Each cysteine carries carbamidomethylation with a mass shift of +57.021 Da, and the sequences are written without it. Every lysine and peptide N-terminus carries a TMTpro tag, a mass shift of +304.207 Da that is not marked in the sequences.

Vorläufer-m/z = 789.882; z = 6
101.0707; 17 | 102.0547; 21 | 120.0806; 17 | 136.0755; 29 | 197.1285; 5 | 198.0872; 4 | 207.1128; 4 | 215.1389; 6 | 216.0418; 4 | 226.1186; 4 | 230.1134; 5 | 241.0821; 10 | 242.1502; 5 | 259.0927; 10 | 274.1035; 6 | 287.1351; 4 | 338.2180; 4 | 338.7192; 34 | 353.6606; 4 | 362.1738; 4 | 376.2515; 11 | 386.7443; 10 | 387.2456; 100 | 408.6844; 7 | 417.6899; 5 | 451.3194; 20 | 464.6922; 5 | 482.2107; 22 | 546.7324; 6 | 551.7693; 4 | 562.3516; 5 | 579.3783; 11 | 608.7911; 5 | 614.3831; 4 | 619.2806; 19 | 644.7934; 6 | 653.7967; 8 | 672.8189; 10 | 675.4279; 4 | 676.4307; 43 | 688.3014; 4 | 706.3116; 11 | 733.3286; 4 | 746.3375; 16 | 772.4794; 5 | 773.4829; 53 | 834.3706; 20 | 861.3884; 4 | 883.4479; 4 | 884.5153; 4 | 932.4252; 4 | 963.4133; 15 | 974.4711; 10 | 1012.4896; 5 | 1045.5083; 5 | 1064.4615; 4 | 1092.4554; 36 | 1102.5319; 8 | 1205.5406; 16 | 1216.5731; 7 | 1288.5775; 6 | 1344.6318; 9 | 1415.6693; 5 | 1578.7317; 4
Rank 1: AY[Phospho]SQEEITQGFEETGDTLYAPYSTHFQLQNQPPQK (prob. 0.90)
Modifications: phosphorylation on Y2
Explained intensity: 74%
Bonds covered: 11 of 34
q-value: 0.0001
From protein: Retinoic acid-induced protein 3 (GPRC5A, Q8NFJ5)
Stretches of unproven order: T8-Q31
Identified fragments:
101.0707	Imm-Q
102.0547	Imm-E
120.0806	Imm-F
136.0755	Imm-Y
197.1285	int. IT-18
215.1389	int. IT
216.0418	Imm-Y(ph)
226.1186	int. QP
230.1134	int. TQ
241.0821	int. EE-18
242.1502	int. QL
259.0927	int. EE
274.1035	int. TGD
287.1351	int. TQG
338.7192	y3^2
376.2515	b1
387.2456	y4^2
451.3194	y1
562.3516	y2-17
579.3783	y2
619.2806	b2
676.4307	y3
688.3014	b3-18
706.3116	b3
733.3286	int. PYSTHF
773.4829	y4
834.3706	b4
884.5153	y5-17
963.4133	b5
1064.4615	a6
1092.4554	b6
1205.5406	b7
1288.5775	b8-18

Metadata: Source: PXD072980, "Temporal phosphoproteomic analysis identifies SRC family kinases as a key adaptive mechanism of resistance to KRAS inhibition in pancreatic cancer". Source species: Homo sapiens. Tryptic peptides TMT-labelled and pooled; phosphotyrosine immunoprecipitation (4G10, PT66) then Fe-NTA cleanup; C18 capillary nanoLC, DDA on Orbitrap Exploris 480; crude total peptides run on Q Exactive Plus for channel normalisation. Conditions of this sample: strain: Panc 04.03; material: pancreatic cancer cells. Peptides were generated by digestion with trypsin. Spectra from Orbitrap Exploris 480, fragmentation method HCD.